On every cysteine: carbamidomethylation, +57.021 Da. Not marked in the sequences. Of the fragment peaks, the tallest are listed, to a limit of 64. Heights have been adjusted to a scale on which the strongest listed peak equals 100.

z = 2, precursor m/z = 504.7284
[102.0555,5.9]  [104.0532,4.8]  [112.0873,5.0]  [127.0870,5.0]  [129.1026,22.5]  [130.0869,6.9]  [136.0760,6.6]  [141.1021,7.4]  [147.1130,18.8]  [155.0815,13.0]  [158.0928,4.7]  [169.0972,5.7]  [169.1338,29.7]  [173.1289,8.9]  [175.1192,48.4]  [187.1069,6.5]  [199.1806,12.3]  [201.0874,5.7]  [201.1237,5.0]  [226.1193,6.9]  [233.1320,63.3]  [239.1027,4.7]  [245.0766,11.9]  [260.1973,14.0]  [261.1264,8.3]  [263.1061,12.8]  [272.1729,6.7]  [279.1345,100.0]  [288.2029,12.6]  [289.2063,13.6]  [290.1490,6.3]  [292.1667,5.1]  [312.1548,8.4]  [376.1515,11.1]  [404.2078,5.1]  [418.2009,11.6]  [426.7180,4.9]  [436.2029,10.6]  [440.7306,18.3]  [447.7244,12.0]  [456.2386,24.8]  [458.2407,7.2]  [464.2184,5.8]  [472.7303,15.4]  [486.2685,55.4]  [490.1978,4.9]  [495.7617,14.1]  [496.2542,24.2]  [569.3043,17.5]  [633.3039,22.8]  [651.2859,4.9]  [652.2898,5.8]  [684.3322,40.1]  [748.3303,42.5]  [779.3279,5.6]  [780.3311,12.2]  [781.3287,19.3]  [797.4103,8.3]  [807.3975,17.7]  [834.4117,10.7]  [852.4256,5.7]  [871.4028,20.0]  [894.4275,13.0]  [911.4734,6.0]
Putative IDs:
#1 M(ox)IDM(ox)PVDR 99%
PTMs: oxidation on M1 and oxidation on M4
Elemental formula: C40H69N11O15S2
Error: +0.6 ppm
Intensity explained: 36%
Bond coverage: 5 of 7
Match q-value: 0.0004
Protein: RNA binding protein with serine rich domain 1 (RNPS1, E1BV45)
Residues: 166-173
Organism: Gallus gallus
Precursor neutral mass: 1007.442 Da
Order not fixed by the main ion series: M1-I2, P5-V6
What each peak is: 175.12 is y1 +R | 290.15 is y2 +D | 486.27 is y4 +PV | 633.30 is y5 +M(ox) | 748.33 is y6 +D | 261.13 is b2 +M(ox)I | 376.15 is b3 +D | 158.09 is y1-NH3 | 569.30 is y5-CH4SO | 684.33 is y6-CH4SO | 312.15 is b3-CH4SO | 233.13 is a2 | 472.73 is precursor-CH4SO 2+ | 104.05 is Imm-M | 112.09 is Imm-R-NH3

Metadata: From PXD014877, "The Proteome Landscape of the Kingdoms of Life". Recorded for this sample: organism: Gallus gallus; fraction: high-pH fraction 7. Digestion of the proteins employed trypsin. Mass spectrometer: Q Exactive. Fragmentation method: HCD.